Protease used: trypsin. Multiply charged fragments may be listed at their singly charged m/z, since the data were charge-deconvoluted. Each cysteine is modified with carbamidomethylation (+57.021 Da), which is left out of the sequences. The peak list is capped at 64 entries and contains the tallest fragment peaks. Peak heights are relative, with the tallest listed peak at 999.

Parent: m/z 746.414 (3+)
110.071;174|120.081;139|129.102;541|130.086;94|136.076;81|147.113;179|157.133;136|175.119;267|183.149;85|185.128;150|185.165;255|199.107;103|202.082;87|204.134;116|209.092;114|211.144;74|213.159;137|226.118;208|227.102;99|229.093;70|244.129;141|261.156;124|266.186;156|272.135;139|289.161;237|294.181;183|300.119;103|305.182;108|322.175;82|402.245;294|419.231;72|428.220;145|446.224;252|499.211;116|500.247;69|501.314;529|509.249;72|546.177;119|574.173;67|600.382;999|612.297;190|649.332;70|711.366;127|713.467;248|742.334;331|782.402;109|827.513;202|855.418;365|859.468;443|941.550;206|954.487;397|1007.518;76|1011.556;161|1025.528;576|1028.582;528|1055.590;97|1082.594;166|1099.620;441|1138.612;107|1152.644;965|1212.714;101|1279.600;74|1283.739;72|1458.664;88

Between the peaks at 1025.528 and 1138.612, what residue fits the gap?
The step is 113.084; leucine or isoleucine (L/I) has residue mass 113.084 and matches it.

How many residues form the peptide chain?
Number of residues: 21.

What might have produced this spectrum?
DKPSDQALVAIASNNIVVINR
Match probability: 0.98

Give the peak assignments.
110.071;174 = none|120.081;139 = none|129.102;541 = none|130.086;94 = none|136.076;81 = none|147.113;179 = none|157.133;136 = internal AL-CO|175.119;267 = y1|183.149;85 = none|185.128;150 = internal AL|185.165;255 = internal LV-CO|199.107;103 = none|202.082;87 = internal SN|204.134;116 = none|209.092;114 = none|211.144;74 = none|213.159;137 = internal LV|226.118;208 = b2-H2O|227.102;99 = b2-NH3|229.093;70 = internal NN|244.129;141 = b2|261.156;124 = none|266.186;156 = none|272.135;139 = y2-NH3|289.161;237 = y2|294.181;183 = none|300.119;103 = internal PSD|305.182;108 = none|322.175;82 = none|402.245;294 = y3|419.231;72 = none|428.220;145 = none|446.224;252 = none|499.211;116 = internal PSDQA|500.247;69 = none|501.314;529 = y4|509.249;72 = none|546.177;119 = none|574.173;67 = none|600.382;999 = y5|612.297;190 = internal PSDQAL|649.332;70 = none|711.366;127 = none|713.467;248 = y6|742.334;331 = b7|782.402;109 = none|827.513;202 = y7|855.418;365 = b8|859.468;443 = none|941.550;206 = y8|954.487;397 = b9|1007.518;76 = b10-H2O|1011.556;161 = y9-NH3|1025.528;576 = b10|1028.582;528 = y9|1055.590;97 = none|1082.594;166 = y10-NH3|1099.620;441 = y10|1138.612;107 = b11|1152.644;965 = none|1212.714;101 = y11|1279.600;74 = none|1283.739;72 = y12|1458.664;88 = none

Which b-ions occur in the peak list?
b2, b7, b8, b9, b10 and b11.